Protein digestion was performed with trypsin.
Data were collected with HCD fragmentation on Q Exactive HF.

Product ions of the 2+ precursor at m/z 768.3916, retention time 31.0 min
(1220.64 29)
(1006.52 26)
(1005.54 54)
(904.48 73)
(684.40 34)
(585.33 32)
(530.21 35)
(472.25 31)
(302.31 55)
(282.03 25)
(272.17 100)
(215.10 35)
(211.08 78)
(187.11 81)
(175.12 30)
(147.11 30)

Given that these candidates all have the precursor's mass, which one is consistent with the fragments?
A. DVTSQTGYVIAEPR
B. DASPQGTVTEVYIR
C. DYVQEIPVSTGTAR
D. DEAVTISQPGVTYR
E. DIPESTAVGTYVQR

A = DVTSQTGYVIAEPR.

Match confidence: 0.99
Fragment assignments:
mz,ion
175.12,y1
187.11,a2
215.10,b2
272.17,y2
472.25,y4
585.33,y5
684.40,y6
904.48,y8
1005.54,y9
1220.64,y11